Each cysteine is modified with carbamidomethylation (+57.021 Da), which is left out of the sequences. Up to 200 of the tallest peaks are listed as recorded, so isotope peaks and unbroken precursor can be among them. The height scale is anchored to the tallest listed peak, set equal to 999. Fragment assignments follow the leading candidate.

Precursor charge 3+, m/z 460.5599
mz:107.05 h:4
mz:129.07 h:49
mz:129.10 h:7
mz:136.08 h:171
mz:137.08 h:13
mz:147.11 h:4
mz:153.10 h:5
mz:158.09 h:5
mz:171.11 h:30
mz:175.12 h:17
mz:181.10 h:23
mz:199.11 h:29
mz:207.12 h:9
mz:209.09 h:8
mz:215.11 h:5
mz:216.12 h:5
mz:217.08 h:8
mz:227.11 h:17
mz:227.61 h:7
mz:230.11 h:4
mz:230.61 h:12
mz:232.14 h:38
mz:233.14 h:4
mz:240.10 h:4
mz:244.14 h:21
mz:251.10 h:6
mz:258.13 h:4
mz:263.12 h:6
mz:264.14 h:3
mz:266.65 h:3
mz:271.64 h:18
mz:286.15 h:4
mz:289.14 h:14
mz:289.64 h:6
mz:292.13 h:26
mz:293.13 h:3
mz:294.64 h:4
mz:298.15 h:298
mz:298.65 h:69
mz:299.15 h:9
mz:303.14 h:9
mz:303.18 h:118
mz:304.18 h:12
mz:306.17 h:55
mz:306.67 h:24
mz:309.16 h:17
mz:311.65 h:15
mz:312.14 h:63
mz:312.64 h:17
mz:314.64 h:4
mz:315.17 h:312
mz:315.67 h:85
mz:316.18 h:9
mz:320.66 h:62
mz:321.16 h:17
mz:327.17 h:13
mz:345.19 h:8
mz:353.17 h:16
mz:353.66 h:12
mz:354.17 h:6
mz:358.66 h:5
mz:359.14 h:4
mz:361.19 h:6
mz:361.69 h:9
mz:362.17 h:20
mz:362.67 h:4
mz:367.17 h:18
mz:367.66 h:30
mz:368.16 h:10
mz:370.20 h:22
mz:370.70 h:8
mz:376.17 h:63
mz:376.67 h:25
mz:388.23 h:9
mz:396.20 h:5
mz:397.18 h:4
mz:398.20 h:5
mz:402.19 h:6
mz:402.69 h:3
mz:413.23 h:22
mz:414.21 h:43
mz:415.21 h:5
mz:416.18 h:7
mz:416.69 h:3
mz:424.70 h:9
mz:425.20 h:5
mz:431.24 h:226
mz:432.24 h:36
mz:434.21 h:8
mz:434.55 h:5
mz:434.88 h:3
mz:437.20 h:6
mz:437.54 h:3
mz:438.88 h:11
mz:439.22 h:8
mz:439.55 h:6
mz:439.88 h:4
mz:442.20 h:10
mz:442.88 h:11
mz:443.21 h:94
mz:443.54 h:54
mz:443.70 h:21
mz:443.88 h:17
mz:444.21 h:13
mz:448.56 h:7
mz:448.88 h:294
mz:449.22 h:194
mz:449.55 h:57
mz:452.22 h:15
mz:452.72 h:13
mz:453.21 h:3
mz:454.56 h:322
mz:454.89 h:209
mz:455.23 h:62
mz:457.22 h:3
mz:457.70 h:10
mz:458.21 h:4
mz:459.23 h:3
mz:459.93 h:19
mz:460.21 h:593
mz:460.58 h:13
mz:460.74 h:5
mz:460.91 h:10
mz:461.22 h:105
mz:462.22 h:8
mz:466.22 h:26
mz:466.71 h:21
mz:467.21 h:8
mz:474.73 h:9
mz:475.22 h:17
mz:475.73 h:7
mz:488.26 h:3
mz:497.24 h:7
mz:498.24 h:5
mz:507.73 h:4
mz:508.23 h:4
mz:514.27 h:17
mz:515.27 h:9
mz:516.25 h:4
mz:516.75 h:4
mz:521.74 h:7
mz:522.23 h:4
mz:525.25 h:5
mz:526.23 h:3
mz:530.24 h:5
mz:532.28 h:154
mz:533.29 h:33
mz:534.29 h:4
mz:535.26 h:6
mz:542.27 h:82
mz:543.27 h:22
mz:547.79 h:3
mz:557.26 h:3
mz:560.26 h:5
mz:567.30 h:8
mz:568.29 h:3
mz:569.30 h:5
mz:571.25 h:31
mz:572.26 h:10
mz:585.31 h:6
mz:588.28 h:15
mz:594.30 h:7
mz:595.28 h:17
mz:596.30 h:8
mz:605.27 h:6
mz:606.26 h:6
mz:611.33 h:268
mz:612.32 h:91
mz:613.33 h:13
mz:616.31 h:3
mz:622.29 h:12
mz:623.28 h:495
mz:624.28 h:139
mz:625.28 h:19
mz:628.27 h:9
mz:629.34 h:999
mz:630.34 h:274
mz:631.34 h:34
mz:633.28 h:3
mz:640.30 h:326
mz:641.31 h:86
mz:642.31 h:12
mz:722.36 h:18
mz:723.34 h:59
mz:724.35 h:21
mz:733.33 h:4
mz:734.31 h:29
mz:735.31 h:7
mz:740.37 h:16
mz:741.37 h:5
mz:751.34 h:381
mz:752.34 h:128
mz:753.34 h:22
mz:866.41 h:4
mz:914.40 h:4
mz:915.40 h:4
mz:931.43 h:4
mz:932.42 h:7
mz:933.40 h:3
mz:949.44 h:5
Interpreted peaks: 129.07 internal AG, 136.08 Imm-Y, 137.08 Imm-Y isotope, 158.09 y1-NH3, 171.11 internal PT-CO, 175.12 y1, 181.10 internal PT-H2O, 199.11 internal PT, 215.11 y2-NH3, 216.12 y4^2+, 217.08 internal TD, 227.11 b2-NH3, 230.11 internal TQ, 230.61 b4^2+, 232.14 y2, 233.14 y2 isotope, 244.14 b2, 258.13 y5-NH3^2+, 264.14 internal YQ-CO, 266.65 y5^2+, 286.15 y3-NH3, 292.13 internal YQ, 293.13 internal YQ isotope, 303.14 b5-H2O^2+, 303.18 y3, 304.18 y3 isotope, 306.17 y6-H2O^2+, 306.67 y6-H2O^2+ isotope, 309.16 internal QPT-H2O, 312.14 b5^2+, 312.64 b5^2+ isotope, 315.17 y6^2+, 315.67 y6^2+ isotope, 316.18 y6^2+ 2nd isotope, 327.17 internal QPT, 345.19 b3, 367.17 b6-H2O^2+, 367.66 b6-NH3^2+, 368.16 b6-NH3^2+ isotope, 370.20 y7-H2O^2+, 370.70 y7-H2O^2+ isotope, 376.17 b6^2+, 376.67 b6^2+ isotope, 398.20 internal PTQA, 413.23 y4-H2O, 414.21 y4-NH3, 415.21 y4-NH3 isotope, 416.18 b7-NH3^2+, 416.69 b7-NH3^2+ isotope, 424.70 b7^2+, 425.20 b7^2+ isotope, 431.24 y4, 432.24 y4 isotope, 442.20 b4-H2O, 452.22 y8-NH3^2+, 452.72 y8-NH3^2+ isotope, 454.56 precursor-H2O^3+, 454.89 precursor-H2O^3+ isotope, 455.23 internal QPTQ, 466.22 b8-H2O^2+, 466.71 b8-H2O^2+ isotope, 475.22 b8^2+, 475.73 b8^2+ isotope, 514.27 y5-H2O, 530.24 b9-H2O^2+, 532.28 y5, 533.29 y5 isotope, 534.29 y5 2nd isotope, 595.28 a5, 605.27 b5-H2O, 606.26 b5-NH3, 611.33 y6-H2O, 612.32 y6-H2O isotope, 613.33 y6-H2O 2nd isotope, 623.28 b5, 624.28 b5 isotope, 625.28 b5 2nd isotope, 629.34 y6, 630.34 y6 isotope, 631.34 y6 2nd isotope, 723.34 a6, 724.35 a6 isotope, 733.33 b6-H2O, 734.31 b6-NH3, 735.31 b6-NH3 isotope, 740.37 y7-NH3, 741.37 y7-NH3 isotope, 751.34 b6, 752.34 b6 isotope, 753.34 b6 2nd isotope, 931.43 b8-H2O, 932.42 b8-NH3, 949.44 b8
Candidate: SRTDYQPTQAGR
P(correct): 99%
Runners-up: nothing close
Modified residues: none
Precursor error: -0.8 ppm
Backbone bonds with an ion: 10 of 11
Order not fixed by the main ion series: S1-R2

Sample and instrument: Sample details: run type: standard. Fragmentation mode: HCD. Origin: chemical peptide synthesis.